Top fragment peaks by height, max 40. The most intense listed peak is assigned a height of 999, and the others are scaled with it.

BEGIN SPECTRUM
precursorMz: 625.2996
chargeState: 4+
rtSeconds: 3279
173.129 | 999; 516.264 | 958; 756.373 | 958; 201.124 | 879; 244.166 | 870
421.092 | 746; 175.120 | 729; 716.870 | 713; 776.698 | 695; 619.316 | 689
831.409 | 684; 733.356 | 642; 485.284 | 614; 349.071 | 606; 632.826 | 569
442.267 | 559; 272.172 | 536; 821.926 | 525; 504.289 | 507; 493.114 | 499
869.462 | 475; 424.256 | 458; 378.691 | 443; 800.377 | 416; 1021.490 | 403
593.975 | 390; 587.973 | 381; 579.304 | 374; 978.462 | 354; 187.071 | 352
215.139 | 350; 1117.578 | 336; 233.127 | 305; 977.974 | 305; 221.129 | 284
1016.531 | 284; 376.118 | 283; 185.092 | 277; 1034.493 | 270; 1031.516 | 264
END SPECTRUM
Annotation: [(175.12, "y1"), (504.29, "y4"), (619.32, "y5"), (756.37, "y6"), (378.69, "y6^2+"), (869.46, "y7"), (1016.53, "y8"), (1117.58, "y9"), (632.83, "y10^2+"), (716.87, "y12^2+"), (516.26, "y13^3+"), (831.41, "y14^2+"), (1034.49, "y17^2+"), (776.70, "y19^3+"), (800.38, "y20^3+"), (376.12, "internal MED")]
Likeliest peptide: VAMEDYKDNPAFTFLHDKNSR
Chance of being right: 0.99
Molecular formula: C110H164N30O35S; Mass error: -0.1 ppm; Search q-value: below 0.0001; Protein match: SURP and G-patch domain-containing protein 1 (Sugp1, Q8CH02); Order not shown by the fragments: M3-E4, D5-K7, P10-A11, K18-S20

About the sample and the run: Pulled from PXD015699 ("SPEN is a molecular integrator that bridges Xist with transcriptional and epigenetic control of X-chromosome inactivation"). Sample from Mus musculus. Experimental condition: material: nuclear extract; extract: GFP-trap immunoprecipitate. Protease: trypsin. Data were collected with HCD fragmentation on Q Exactive HF-X.